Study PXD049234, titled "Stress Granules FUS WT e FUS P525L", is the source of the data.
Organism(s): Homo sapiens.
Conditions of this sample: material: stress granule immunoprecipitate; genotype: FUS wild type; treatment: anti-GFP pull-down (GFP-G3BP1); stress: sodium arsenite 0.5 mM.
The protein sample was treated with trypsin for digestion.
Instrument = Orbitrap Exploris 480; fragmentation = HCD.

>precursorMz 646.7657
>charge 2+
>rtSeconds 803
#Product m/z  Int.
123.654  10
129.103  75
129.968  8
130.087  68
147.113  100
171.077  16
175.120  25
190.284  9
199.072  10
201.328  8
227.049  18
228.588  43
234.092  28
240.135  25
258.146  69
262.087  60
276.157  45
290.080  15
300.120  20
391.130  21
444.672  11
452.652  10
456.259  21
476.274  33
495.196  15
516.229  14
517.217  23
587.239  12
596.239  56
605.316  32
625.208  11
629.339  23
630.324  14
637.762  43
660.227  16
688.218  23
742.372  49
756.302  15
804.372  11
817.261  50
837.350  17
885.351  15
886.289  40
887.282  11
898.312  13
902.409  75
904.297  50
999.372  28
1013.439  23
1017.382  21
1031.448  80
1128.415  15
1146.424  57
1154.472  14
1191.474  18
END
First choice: TC[Carbamidomethyl]EC[Carbamidomethyl]HESIEK (prob. 0.99)
Modifications: carbamidomethylation on C2 and carbamidomethylation on C4
Chemical formula: C50H81N15O21S2
Calculated mass: 1291.5173 Da
Error: -0.3 ppm
Protein match: Centrosomal protein of 192 kDa (CEP192, Q8TEP8)
Residues: 451-460
Species: Homo sapiens
Observed mass: 1291.517 Da
Order not shown by the fragments: none
Peak identities: 147.11 (y1 +K), 276.16 (y2 +E), 476.27 (y4 +SI), 605.32 (y5 +E), 742.37 (y6 +H), 902.41 (y7 +C[Carbamidomethyl]), 1031.45 (y8 +E), 516.23 (y8++), 1191.47 (y9 +C[Carbamidomethyl]), 596.24 (y9++), 262.09 (b2 +TC[Carbamidomethyl]), 391.13 (b3 +E), 688.22 (b5 +C[Carbamidomethyl]H), 817.26 (b6 +E), 904.30 (b7 +S), 452.65 (b7++), 1017.38 (b8 +I), 1146.42 (b9 +E), 129.10 (y1-H2O), 130.09 (y1-NH3), 258.15 (y2-H2O), 1013.44 (y8-H2O), 587.24 (y9-H2O++), 886.29 (b7-H2O), 999.37 (b8-H2O), 1128.42 (b9-H2O), 234.09 (a2), 660.23 (a5), 637.76 (precursor-H2O++), 290.08 (int C[Carbamidomethyl]E)